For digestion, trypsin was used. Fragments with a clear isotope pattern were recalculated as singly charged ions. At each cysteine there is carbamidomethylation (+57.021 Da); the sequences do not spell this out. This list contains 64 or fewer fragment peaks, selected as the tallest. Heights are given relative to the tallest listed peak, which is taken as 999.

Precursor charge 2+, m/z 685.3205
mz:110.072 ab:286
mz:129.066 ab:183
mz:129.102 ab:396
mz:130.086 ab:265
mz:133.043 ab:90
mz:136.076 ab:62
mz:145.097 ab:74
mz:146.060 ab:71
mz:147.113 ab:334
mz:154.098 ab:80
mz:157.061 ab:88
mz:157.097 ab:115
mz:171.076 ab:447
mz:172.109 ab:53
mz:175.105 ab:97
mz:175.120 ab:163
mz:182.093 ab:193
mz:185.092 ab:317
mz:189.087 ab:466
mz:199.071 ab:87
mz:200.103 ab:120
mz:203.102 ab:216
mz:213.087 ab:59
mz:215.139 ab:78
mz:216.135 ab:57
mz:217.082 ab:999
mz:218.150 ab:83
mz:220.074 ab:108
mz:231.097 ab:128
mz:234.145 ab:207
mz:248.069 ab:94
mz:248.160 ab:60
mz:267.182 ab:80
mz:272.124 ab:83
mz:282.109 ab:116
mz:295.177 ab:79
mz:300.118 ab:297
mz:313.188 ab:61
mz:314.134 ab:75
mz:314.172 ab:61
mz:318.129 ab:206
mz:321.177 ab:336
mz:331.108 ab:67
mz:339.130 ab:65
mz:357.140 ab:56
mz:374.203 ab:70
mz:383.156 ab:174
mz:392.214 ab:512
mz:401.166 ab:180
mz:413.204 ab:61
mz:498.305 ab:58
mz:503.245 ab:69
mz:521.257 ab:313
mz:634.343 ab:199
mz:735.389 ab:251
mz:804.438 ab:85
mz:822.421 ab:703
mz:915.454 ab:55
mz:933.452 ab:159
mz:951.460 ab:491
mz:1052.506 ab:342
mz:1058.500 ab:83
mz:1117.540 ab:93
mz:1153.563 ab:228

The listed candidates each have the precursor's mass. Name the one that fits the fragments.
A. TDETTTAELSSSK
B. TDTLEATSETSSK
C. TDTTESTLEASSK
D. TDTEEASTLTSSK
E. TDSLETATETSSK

TDTTESTLEASSK, listed as C.

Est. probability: 99%
Interpreted peaks: 129.102 y1-H2O+, 130.086 y1-NH3+, 147.113 y1+, 185.092 internal TT-H2O, 189.087 a2+, 199.071 b2-H2O+, 203.102 internal TT, 213.087 internal TE-H2O, 215.139 internal TL, 216.135 y2-H2O+, 217.082 b2+, 231.097 internal TE, 234.145 y2+, 300.118 b3-H2O+, 314.172 internal LEA, 318.129 b3+, 321.177 y3+, 374.203 y4-H2O+, 392.214 y4+, 401.166 b4-H2O+, 503.245 y5-H2O+, 521.257 y5+, 634.343 y6+, 735.389 y7+, 822.421 y8+, 933.452 y9-H2O+, 951.460 y9+, 1052.506 y10+, 1153.563 y11+